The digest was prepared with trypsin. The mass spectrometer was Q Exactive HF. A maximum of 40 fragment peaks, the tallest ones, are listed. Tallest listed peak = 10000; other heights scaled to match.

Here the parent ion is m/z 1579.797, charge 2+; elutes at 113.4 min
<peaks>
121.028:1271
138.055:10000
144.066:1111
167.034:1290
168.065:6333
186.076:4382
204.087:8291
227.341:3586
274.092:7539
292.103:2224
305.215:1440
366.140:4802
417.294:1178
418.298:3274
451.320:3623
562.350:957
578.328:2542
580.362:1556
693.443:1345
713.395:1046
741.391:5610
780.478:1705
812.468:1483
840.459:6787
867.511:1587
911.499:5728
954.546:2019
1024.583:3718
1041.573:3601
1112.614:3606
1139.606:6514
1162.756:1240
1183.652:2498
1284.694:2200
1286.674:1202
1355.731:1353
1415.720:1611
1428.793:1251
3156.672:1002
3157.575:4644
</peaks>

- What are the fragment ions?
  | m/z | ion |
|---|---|
| 840.459 | b(4) |
| 1139.606 | b(7) |
| 911.499 | b(5) |
| 741.391 | b(3) |
| 1024.583 | b(6) |
| 451.320 | y(1) |
| 1112.614 | y(8) |
| 1041.573 | y(7) |
| 418.298 | b(1) |
| 578.328 | b(2) |
| 1183.652 | y(9) |
| 1284.694 | y(10) |
| 954.546 | y(6) |
| 780.478 | y(4) |
| 1415.720 | b(9) |
| 867.511 | y(5) |
| 580.362 | y(2) |
| 812.468 | a(4) |
| 305.215 | whole tag |
| 1355.731 | y(11) |
| 693.443 | y(3) |
| 1286.674 | b(8) |
| 713.395 | a(3) |
| 562.350 | y(2)-H2O |

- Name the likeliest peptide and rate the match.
  1) [TMTpro]-LC[Carbamidomethyl]YVALDFEQEMATAASSSSLEK[TMTpro] (very strong)

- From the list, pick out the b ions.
  b1, b2, b3, b4, b5, b6, b7, b8 and b9.

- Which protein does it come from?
  Actin, cytoplasmic 2 (Actg1, P63259), residues 216 to 238; number of other genes with the same peptide: 4.

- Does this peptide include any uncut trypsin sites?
  The peptide contains none.